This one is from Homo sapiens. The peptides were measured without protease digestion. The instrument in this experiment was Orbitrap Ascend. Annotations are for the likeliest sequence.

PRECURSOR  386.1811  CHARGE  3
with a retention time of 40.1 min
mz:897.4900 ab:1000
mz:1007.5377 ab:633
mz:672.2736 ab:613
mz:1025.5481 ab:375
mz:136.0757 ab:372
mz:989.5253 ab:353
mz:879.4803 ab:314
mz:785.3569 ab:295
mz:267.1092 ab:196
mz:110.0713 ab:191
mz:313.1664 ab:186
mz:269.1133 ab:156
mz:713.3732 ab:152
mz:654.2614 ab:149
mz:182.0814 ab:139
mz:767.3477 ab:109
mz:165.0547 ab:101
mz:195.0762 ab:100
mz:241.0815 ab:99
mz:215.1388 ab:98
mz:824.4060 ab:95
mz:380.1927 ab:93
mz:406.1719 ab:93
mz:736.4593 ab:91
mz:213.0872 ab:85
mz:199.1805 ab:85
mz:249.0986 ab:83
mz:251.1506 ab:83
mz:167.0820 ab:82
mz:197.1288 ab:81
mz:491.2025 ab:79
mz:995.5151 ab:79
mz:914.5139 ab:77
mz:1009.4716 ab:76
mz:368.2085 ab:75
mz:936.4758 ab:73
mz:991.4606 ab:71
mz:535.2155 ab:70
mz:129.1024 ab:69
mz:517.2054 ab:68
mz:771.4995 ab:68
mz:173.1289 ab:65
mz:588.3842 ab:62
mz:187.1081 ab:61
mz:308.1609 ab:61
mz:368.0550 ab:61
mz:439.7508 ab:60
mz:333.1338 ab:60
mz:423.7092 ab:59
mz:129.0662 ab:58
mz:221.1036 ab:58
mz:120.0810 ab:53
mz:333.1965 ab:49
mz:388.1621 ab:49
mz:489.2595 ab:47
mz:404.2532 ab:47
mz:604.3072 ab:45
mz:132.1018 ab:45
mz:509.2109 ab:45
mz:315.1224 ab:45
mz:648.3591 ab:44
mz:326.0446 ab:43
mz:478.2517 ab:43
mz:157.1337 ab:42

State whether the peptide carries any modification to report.
The answer is no.

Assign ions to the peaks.
  182.08 y1 +Y
  269.11 y2 +S
  406.17 y3 +H
  535.22 y4 +E
  672.27 y5 +H
  785.36 y6 +L
  388.16 y3-H2O
  517.21 y4-H2O
  654.26 y5-H2O
  767.35 y6-H2O
  1009.47 y8-H2O
  241.08 b2-H2O
  604.31 b5-H2O
  380.19 internal LHE
  491.20 internal HEHS
  110.07 immonium H
  136.08 immonium Y

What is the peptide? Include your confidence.
EEILHEHSY (99%)

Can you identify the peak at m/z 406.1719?
m/z 406.1719 is labelled y3, which refers to the last 3 residues (HSY), charge 1+.

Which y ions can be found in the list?
y1, y2, y3, y4, y5 and y6.

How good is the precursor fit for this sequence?
The computed m/z is 386.1805; the error is therefore +1.6 ppm.

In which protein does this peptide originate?
Actin-related protein 5 (ACTR5, Q9H9F9), residues 243 to 251.